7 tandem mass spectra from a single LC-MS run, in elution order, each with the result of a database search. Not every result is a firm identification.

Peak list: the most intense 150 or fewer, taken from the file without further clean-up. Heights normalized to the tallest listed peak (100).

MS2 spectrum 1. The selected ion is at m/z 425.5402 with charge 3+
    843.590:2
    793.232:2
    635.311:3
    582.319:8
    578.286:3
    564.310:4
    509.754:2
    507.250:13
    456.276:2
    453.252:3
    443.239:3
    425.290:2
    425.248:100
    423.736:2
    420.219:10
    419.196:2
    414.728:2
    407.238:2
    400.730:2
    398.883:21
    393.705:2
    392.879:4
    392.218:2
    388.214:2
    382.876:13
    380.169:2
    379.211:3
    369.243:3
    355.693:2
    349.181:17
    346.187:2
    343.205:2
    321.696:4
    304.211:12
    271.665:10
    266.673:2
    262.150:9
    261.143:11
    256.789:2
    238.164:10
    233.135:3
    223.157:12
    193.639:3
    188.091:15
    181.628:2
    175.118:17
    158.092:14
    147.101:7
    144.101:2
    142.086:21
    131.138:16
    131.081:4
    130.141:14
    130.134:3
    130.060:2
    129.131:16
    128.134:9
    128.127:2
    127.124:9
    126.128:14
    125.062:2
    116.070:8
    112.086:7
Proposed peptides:
1) (+229.16)-RSS(+79.97)GASASSR: 80%
2) (+229.16)-RS(+79.97)SGASASSR: 20%
Same sequence; the site is what is uncertain.
Peak annotations (best match): 349.181: y3 | 175.118: y1 | 131.138: reporter | 129.131: reporter | 126.128: reporter | 130.141: reporter | 158.092: y1-NH3 | 507.250: y5 | 271.665: b3-H3PO4++ | 420.219: y4 | 262.150: y2 | 128.134: reporter | 127.124: reporter | 112.086: imm R-NH3 | 392.879: parent-H3PO4+++ | 578.286: y6 | 379.211: b6-H3PO4++ | 635.311: y7 | 193.639: b1++ | 130.134: reporter | 128.127: reporter | 456.276: b2-NH3 | 419.196: b6-H2O++ | 414.728: b7-H3PO4++

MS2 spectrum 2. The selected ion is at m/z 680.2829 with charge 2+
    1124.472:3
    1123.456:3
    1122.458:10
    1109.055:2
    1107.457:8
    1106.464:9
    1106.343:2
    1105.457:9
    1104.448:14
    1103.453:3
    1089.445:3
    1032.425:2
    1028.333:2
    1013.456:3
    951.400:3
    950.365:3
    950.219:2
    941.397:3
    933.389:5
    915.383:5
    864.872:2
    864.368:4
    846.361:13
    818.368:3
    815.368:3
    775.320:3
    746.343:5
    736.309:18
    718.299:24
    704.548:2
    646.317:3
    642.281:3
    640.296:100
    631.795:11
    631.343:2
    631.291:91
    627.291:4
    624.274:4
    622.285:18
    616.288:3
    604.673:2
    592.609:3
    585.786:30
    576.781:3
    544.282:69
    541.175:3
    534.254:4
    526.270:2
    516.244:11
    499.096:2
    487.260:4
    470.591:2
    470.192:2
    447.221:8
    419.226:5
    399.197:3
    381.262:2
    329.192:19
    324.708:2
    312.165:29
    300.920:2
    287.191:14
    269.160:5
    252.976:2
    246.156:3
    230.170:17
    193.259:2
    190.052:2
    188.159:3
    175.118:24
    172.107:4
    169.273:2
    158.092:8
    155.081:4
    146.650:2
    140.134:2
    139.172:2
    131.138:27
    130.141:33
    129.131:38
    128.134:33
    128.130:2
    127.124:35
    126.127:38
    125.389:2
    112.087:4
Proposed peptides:
1) (+229.16)-GC(+57.02)S(+79.97)SDGASPGR: 90%
2) (+229.16)-GC(+57.02)SS(+79.97)DGASPGR: 10%
Same sequence; the site is what is uncertain.
Chemical formula: C46[13C]4H84N16[15N]O23PS
Peak annotations (best match): 631.291: parent-H3PO4++ | 544.282: y6 | 126.127: reporter | 129.131: reporter | 127.124: reporter | 130.141: reporter | 128.134: reporter | 312.165: y3-NH3 | 131.138: reporter | 718.299: b5-H3PO4 | 175.118: y1 | 329.192: y3 | 230.170: tag ion | 287.191: b1 | 846.361: b7-H3PO4 | 631.795: parent-H3PO4++ 13C | 516.244: b3-H3PO4 | 447.221: b2 | 158.092: y1-NH3 | 419.226: a2 | 933.389: b8-H3PO4 | 746.343: y8 | 112.087: imm R-NH3 | 155.081: int. PG | 487.260: y5 | 815.368: y9-H3PO4 | 399.197: y4-NH3 | 642.281: y7-NH3 | 775.320: b6-H3PO4 | 128.130: reporter | 526.270: y6-H2O

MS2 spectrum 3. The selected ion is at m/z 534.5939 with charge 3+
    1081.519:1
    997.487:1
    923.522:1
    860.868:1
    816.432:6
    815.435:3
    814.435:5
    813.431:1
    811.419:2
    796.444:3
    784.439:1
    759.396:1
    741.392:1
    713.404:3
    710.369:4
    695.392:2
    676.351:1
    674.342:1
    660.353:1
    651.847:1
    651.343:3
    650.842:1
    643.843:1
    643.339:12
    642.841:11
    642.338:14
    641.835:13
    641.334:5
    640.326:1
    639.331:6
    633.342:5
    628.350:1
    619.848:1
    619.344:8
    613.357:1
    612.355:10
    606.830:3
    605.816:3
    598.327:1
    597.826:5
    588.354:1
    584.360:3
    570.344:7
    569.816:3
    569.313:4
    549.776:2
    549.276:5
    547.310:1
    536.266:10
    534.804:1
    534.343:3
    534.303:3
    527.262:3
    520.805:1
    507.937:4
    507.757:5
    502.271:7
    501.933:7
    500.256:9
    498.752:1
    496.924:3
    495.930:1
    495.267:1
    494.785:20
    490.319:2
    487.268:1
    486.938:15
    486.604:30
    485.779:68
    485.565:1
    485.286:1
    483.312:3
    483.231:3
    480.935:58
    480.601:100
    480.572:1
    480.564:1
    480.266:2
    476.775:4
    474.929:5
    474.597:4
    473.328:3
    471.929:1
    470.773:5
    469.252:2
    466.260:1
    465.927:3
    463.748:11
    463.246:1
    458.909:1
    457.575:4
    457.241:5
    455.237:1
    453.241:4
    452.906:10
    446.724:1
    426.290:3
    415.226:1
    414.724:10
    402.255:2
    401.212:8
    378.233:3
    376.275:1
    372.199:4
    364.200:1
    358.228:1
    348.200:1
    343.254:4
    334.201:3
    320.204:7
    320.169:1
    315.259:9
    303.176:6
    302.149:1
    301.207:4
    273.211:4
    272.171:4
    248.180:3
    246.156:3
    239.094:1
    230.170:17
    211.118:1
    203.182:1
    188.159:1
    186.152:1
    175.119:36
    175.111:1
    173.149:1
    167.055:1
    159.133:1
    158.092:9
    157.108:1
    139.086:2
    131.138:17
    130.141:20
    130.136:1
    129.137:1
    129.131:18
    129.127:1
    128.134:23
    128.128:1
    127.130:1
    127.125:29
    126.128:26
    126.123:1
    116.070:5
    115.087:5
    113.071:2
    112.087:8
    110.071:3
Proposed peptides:
1) (+229.16)-LM(+15.99)GETARQS(+79.97)GAR: 98%
Chemical formula: C58[13C]4H110N20[15N]O24PS
Peak annotations: 175.119: y1 | 127.125: reporter | 126.128: reporter | 128.134: reporter | 130.141: reporter | 129.131: reporter | 230.170: tag ion | 131.138: reporter | 414.724: y8-H3PO4++ | 612.355: b4-CH4SO | 158.092: y1-NH3 | 315.259: a1 | 500.256: y5-H3PO4 | 112.087: imm R-NH3 | 501.933: parent-H3PO4+++ | 502.271: parent-H3PO4+++ 13C | 303.176: y3 | 507.757: y10-H3PO4++ | 343.254: b1 | 372.199: y4-H3PO4 | 246.156: y2 | 483.312: b3-CH4SO | 426.290: b2-CH4SO | 713.404: b5-CH4SO | 157.108: y1-H2O | 784.439: b6-CH4SO | 129.137: reporter | 128.128: reporter | 126.123: reporter | 364.200: y7-H3PO4++ | 613.357: b4-CH4SO 13C | 676.351: b4 | 130.136: reporter | 129.127: reporter | 127.130: reporter | 415.226: y8-H3PO4++ 13C | 547.310: b3 | 759.396: b5-H2O

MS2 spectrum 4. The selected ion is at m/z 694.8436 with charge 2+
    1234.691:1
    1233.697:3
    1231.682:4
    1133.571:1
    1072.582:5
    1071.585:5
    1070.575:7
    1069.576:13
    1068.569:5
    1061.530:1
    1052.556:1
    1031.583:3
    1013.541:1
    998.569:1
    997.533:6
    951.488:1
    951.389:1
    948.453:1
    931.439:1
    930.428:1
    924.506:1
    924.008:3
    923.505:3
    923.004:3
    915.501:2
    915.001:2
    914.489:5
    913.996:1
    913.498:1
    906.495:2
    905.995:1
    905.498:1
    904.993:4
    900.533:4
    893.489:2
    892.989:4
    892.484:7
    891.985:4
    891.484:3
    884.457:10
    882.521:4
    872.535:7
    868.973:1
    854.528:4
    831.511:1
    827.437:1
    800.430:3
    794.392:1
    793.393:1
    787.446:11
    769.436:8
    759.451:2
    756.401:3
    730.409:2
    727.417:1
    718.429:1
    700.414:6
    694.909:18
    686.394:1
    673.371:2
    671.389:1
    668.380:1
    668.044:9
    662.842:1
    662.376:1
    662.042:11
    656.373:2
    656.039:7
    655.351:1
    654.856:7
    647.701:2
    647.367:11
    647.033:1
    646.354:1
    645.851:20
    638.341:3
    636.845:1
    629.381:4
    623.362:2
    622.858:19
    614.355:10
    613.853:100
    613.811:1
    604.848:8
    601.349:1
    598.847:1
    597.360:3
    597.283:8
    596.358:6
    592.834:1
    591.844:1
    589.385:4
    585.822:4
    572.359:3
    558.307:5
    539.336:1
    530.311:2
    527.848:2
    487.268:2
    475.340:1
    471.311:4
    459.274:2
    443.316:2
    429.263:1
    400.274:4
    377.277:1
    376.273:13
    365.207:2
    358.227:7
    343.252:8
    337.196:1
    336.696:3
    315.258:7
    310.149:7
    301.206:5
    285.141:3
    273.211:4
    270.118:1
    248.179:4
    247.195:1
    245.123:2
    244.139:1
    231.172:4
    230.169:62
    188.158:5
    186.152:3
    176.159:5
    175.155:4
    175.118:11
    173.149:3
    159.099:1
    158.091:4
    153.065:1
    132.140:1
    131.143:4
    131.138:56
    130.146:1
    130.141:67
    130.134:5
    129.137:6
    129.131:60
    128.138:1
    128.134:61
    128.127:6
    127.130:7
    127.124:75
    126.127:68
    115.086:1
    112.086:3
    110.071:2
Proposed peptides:
1) (+229.16)-LGATGASIM(+15.99)S(+79.97)R: 90%
2) (+229.16)-LGATGAS(+79.97)IM(+15.99)SR: 5%
Same sequence; the site is what is uncertain.
Chemical formula: C51[13C]4H99N15[15N]O21PS
Peak annotations (best match): 127.124: reporter | 126.127: reporter | 130.141: reporter | 230.169: tag ion | 128.134: reporter | 129.131: reporter | 131.138: reporter | 645.851: parent-H3PO4++ | 175.118: y1 | 787.446: b7 | 769.436: b7-H2O | 343.252: b1 | 127.130: reporter | 315.258: a1 | 872.535: a8 | 128.127: reporter | 129.137: reporter | 700.414: b6 | 130.134: reporter | 400.274: b2 | 900.533: b8 | 158.091: y1-NH3 | 131.143: reporter | 231.172: tag ion 13C | 629.381: b5 | 882.521: b8-H2O | 471.311: b3 | 112.086: imm R-NH3 | 572.359: b4 | 443.316: a3 | 759.451: a7 | 244.139: y2-H3PO4 | 132.140: reporter 13C | 128.138: reporter | 130.146: reporter | 662.842: parent-CH4SO++ | 948.453: y10-H3PO4 | 646.354: parent-H3PO4++ 13C

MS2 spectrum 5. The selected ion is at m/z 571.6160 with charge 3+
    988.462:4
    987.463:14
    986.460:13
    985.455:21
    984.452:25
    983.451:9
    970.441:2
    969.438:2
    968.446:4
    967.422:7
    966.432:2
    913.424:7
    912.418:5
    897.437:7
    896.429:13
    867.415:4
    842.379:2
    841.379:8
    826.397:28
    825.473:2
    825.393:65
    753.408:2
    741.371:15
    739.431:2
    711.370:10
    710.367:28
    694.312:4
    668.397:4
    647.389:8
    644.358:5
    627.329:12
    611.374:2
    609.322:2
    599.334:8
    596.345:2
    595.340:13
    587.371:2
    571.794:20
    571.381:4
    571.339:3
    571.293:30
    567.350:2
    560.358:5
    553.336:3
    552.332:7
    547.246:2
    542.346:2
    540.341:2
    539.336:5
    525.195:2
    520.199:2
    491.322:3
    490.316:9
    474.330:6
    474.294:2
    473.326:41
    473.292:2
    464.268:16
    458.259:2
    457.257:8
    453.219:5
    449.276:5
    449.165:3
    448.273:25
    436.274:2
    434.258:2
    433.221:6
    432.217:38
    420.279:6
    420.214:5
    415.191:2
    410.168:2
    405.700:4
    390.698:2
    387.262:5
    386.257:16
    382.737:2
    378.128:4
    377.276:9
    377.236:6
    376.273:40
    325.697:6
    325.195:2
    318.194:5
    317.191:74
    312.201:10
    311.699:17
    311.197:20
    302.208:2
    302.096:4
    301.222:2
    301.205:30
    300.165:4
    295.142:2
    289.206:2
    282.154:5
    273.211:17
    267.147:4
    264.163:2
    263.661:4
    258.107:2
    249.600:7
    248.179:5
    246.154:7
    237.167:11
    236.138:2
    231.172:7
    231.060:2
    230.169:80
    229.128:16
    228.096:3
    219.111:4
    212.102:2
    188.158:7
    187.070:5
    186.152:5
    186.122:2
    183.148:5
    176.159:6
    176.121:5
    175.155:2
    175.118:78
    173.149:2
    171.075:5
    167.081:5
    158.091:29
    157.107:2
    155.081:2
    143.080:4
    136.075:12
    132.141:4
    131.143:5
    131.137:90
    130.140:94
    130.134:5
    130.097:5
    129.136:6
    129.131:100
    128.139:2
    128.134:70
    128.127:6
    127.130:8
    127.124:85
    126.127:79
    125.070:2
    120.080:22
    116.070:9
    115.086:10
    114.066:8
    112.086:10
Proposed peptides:
1) (+229.16)-FSYNS(+79.97)GTSSPK(+229.16): 98%
Chemical formula: C67[13C]8H116N15[15N]2O26P
Peak annotations: 129.131: reporter | 130.140: reporter | 131.137: reporter | 127.124: reporter | 230.169: tag ion | 126.127: reporter | 128.134: reporter | 473.326: y2 | 376.273: y1 | 120.080: imm F | 464.268: b2 | 741.371: b4 | 136.075: imm Y | 627.329: b3 | 237.167: y2++ | 377.276: y1 13C | 599.334: a3 | 127.130: reporter | 647.389: y4 | 231.172: tag ion 13C | 128.127: reporter | 377.236: b1 | 129.136: reporter | 474.330: y2 13C | 131.143: reporter | 130.134: reporter | 560.358: y3 | 867.415: b6-H3PO4 | 132.141: reporter 13C | 128.139: reporter | 609.322: b3-H2O | 542.346: y3-H2O | 436.274: a2
Another precursor seems to contribute: (+229.16)-AFFDDAAR, charge 2, m/z 571.29; its peaks: 175.118: y1 | 246.154: y2 | 317.191: y3 | 432.217: y4 | 448.273: b2 | 547.246: y5 | 595.340: b3 | 694.312: y6 | 710.367: b4 | 825.393: b5 | 841.379: y7 | 896.429: b6

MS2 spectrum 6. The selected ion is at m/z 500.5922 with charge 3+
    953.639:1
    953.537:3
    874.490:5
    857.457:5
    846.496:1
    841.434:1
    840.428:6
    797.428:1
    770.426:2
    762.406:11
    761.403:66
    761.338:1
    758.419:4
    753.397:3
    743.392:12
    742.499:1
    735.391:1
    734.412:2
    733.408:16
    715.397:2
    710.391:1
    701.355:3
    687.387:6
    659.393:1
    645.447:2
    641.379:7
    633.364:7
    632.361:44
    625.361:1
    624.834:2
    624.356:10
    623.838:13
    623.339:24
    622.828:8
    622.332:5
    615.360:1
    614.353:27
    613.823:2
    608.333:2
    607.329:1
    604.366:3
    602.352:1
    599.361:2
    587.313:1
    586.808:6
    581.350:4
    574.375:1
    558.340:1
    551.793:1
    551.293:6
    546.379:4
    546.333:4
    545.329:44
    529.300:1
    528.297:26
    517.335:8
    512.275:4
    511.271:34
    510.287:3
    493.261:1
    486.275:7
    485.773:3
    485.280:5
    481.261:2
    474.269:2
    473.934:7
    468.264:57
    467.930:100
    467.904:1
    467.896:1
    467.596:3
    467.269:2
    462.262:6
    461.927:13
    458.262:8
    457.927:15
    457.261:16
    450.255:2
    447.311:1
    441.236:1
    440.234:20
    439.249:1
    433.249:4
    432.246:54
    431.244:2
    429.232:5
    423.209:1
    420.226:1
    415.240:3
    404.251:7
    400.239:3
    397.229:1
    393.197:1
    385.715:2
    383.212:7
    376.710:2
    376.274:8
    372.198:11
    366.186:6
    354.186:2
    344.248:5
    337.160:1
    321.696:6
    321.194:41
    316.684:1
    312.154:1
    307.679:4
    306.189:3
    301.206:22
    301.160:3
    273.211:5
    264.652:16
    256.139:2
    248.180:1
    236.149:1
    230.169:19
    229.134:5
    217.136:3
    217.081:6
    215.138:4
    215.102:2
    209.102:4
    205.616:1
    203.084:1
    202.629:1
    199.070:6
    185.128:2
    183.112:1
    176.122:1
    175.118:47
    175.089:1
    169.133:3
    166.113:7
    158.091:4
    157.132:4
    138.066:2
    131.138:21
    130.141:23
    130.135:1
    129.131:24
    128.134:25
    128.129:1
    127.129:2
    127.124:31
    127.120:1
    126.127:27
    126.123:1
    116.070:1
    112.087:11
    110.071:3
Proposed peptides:
1) (+229.16)-AMLSELAGS(+79.97)RR: 99%
Chemical formula: C56[13C]4H108N18[15N]O21PS
Peak annotations: 467.930: parent-H3PO4+++ | 761.403: b5 | 468.264: parent-H3PO4+++ 13C | 432.246: b2 | 175.118: y1 | 632.361: b4 | 545.329: b3 | 321.194: y6-H3PO4++ | 127.124: reporter | 614.353: b4-H2O | 126.127: reporter | 528.297: y5-H3PO4 | 128.134: reporter | 129.131: reporter | 130.141: reporter | 301.206: b1 | 131.138: reporter | 230.169: tag ion | 733.408: a5 | 264.652: y5-H3PO4++ | 457.261: y4-H3PO4 | 743.392: b5-H2O | 762.406: b5 13C | 112.087: imm R-NH3 | 458.262: y4-H3PO4 13C | 517.335: a3 | 404.251: a2 | 633.364: b4 13C | 166.113: y2++ | 641.379: y6-H3PO4 | 217.081: int. SE | 199.070: int. SE-H2O | 321.696: y6-H3PO4++ 13C | 551.293: y10-H3PO4++ | 229.134: y4-H3PO4++ | 273.211: a1 | 857.457: y8-H3PO4 | 429.232: y8-H3PO4++ | 874.490: b6 | 546.333: b3 13C | 433.249: b2 13C | 157.132: int. LA-CO | 158.091: y1-NH3 | 485.773: y9-H3PO4++ | 604.366: a4 | 400.239: y3-H3PO4 | 734.412: a5 13C | 185.128: int. LA | 770.426: y7-H3PO4 | 127.129: reporter | 385.715: y7-H3PO4++ | 551.793: y10-H3PO4++ 13C | 615.360: b4-H2O 13C | 846.496: a6 | 127.120: reporter | 529.300: y5-H3PO4 13C | 130.135: reporter | 126.123: reporter | 128.129: reporter | 176.122: y1 13C

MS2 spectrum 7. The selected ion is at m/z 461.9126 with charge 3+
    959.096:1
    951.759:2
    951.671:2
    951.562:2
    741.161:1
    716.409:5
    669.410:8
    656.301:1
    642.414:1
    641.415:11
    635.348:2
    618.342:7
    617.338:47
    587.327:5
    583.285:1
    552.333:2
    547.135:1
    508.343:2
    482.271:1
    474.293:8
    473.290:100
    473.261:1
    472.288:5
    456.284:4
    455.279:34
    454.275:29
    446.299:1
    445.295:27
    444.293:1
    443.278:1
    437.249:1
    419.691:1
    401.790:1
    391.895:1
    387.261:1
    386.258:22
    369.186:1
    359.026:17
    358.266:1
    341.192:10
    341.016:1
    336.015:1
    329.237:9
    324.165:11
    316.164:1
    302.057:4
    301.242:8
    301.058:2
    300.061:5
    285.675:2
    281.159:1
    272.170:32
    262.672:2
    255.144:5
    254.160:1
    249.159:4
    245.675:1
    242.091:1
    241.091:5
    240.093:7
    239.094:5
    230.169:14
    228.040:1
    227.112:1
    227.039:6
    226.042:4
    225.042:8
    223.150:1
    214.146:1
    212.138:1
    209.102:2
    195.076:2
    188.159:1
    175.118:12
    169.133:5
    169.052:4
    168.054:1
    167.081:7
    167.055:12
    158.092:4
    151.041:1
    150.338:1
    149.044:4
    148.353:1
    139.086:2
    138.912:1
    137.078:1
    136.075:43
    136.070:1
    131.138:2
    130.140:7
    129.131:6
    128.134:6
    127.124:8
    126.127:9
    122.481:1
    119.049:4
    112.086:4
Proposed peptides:
1) (+229.16)-VGSPVYLS(+79.97)PR: 99%
Chemical formula: C57[13C]4H100N14[15N]O19P
Peak annotations: 473.290: b3 | 617.338: y5-H3PO4 | 136.075: imm Y | 455.279: b3-H2O | 272.170: y2 | 454.275: y4-H3PO4 | 445.295: a3 | 386.258: b2 | 230.169: tag ion | 175.118: y1 | 641.415: a5 | 341.192: y3-H3PO4 | 329.237: b1 | 126.127: reporter | 127.124: reporter | 474.293: b3 13C | 301.242: a1 | 669.410: b5 | 618.342: y5-H3PO4 13C | 130.140: reporter | 128.134: reporter | 129.131: reporter | 716.409: y6-H3PO4 | 255.144: y2-NH3 | 158.092: y1-NH3 | 112.086: imm R-NH3 | 456.284: b3-H2O 13C | 131.138: reporter | 552.333: b4-H2O | 446.299: a3 13C | 387.261: b2 13C | 254.160: y2-H2O | 358.266: a2 | 642.414: a5 13C | 137.078: imm Y 13C

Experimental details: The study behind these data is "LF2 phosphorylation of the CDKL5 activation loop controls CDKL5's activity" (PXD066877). The sample was obtained from Chlamydomonas reinhardtii. Proteins were subjected to digestion with trypsin. The peptide ions were fragmented by HCD.